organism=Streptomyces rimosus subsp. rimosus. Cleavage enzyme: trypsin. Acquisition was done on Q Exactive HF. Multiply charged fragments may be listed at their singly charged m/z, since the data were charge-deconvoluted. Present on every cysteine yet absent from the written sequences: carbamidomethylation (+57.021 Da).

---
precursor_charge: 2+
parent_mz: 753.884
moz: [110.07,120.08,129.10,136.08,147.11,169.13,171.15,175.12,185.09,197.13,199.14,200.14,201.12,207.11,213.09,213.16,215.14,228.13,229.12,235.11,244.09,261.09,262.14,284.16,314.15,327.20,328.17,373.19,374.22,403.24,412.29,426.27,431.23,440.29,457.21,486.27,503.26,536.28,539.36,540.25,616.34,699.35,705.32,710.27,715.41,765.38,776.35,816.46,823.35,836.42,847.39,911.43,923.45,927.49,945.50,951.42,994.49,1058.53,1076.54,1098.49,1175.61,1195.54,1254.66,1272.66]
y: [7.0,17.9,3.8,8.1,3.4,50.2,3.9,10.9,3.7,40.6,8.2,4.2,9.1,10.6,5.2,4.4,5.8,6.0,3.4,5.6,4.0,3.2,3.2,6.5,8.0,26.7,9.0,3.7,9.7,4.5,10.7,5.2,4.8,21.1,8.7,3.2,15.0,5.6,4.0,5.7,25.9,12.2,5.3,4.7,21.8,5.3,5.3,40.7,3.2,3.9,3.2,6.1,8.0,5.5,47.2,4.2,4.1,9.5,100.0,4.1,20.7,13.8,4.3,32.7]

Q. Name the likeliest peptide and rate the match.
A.
- FSPVMETVIEQAR (confidence 99%)

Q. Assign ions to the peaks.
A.
y9 1076.54
int(PV-28) 169.13
y8 945.50
y7 816.46
int(PV) 197.13
y11 1272.66
y5 616.34
y6 715.41
y10 1175.61
immonium F 120.08
y4 503.26
y1 175.12
a2 207.11
y3 374.22
y9-18 1058.53
int(TV) 201.12
int(PVM) 328.17
int(PVME) 457.21
b3-18 314.15
int(SPV) 284.16
b2 235.11
y8-18 927.49
b4 431.23
a4 403.24
int(VI) 213.16
y11-18 1254.66
int(SP) 185.09
int(ME) 261.09

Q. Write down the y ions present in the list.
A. y1, y3, y4, y5, y6, y7, y8, y9, y10 and y11.